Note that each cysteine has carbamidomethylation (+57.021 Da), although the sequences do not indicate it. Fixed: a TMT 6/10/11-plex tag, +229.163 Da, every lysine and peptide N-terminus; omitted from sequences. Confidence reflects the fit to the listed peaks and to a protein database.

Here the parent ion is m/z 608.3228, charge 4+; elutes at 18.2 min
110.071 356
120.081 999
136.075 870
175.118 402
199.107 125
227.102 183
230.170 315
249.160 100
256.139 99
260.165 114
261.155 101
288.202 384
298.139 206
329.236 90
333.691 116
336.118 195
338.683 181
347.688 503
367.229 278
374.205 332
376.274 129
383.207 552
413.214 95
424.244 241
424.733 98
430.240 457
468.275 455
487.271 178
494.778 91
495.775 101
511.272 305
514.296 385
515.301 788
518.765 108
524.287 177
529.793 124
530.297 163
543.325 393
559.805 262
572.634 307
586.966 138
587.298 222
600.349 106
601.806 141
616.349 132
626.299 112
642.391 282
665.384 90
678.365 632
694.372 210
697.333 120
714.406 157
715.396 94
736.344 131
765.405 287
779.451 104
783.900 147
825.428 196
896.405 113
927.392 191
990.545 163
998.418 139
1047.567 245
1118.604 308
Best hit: HTPEAVGDYIAGPNHVLPTGR (prob. 0.99)
Chemical formula: C105[13C]4H169N30[15N]O32; Error: -1.4 ppm; Explained intensity: 53%; Bonds covered: 15 of 20; From protein: Histidinol dehydrogenase (hisD, A0A3T1CHC3); Protein positions: 354-374; Precursor neutral mass: 2429.262 Da; Order not fixed by the main ion series: P3-E4, G7-D8, P13-N14, P18-G20
Marked peaks:
110.071 356 immonium H
120.081 999 ?
136.075 870 immonium Y
175.118 402 y1
199.107 125 internal TP
227.102 183 internal PE
230.170 315 tag ion
249.160 100 ?
256.139 99 ?
260.165 114 ?
261.155 101 ?
288.202 384 ?
298.139 206 internal PEA
329.236 90 ?
333.691 116 ?
336.118 195 internal GDY
338.683 181 b4-18^2
347.688 503 b4^2
367.229 278 b1
374.205 332 b5-18^2
376.274 129 ?
383.207 552 b5^2
413.214 95 y4-17
424.244 241 ?
424.733 98 ?
430.240 457 y4
468.275 455 b2
487.271 178 ?
494.778 91 ?
495.775 101 y9^2
511.272 305 ?
514.296 385 ?
515.301 788 ?
518.765 108 b8^2
524.287 177 y10^2
529.793 124 ?
530.297 163 ?
543.325 393 y5
559.805 262 y11^2
572.634 307 ?
586.966 138 ?
587.298 222 ?
600.349 106 ?
601.806 141 ?
616.349 132 y12^2
626.299 112 ?
642.391 282 y6
665.384 90 ?
678.365 632 ?
694.372 210 b4
697.333 120 ?
714.406 157 ?
715.396 94 ?
736.344 131 ?
765.405 287 b5
779.451 104 y7
783.900 147 y15^2
825.428 196 ?
896.405 113 ?
927.392 191 ?
990.545 163 y9
998.418 139 ?
1047.567 245 y10
1118.604 308 y11

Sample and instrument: Biological source: Qipengyuania flava. The sample: strain: 21-3; genome: CP032228; material: cells; genotype: wild type; medium: 2216E marine broth in artificial seawater. Enzymatic digestion was performed using trypsin. MS instrument: Q Exactive Plus | fragmentation: HCD.